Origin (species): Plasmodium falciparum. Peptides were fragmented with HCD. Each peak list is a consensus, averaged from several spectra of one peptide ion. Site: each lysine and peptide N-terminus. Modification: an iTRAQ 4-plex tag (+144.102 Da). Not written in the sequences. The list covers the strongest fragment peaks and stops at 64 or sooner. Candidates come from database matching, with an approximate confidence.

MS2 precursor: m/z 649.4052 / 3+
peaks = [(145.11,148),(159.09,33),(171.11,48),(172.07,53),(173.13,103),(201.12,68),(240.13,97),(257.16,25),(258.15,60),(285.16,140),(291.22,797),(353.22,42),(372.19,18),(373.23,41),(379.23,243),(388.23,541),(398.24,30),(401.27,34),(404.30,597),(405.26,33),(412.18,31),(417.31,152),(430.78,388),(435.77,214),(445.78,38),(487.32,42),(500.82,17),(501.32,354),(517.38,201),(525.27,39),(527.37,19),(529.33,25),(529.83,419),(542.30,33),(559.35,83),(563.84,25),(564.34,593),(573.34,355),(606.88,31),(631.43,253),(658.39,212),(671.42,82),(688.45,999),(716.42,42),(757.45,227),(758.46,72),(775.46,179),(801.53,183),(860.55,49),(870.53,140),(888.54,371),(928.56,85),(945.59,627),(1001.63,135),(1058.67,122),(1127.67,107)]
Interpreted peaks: 291.22 (y1), 945.59 (y8), 404.30 (y2), 564.34 (b9-18^2), 388.23 (b5^2), 529.83 (b8^2), 888.54 (b6), 573.34 (b9^2), 501.32 (b7^2), 631.43 (y4), 379.23 (b5-18^2), 757.45 (b5-18), 435.77 (b6-18^2), 658.39 (b11^2), 517.38 (y3), 801.53 (y6), 775.46 (b5), 417.31 (b1), 145.11 (tag ion), 870.53 (b6-18), 285.16 (int LGN), 1001.63 (b7), 1127.67 (b9-18), 173.13 (int SI-28), 240.13 (int IGS-18), 928.56 (y8-17), 758.46 (b5-18 iso1), 201.12 (int SI), 258.15 (int IGS), 172.07 (int GN), 860.55 (a6), 171.11 (int IG), 401.27 (y6^2), 398.24 (int LGNL), 372.19 (int SLGN)
Call: KPSSSIIGSLGNLIK (secure)
PTMs: only the fixed ones
Calculated mass: 1945.1937 Da
Bond coverage: 10 of 14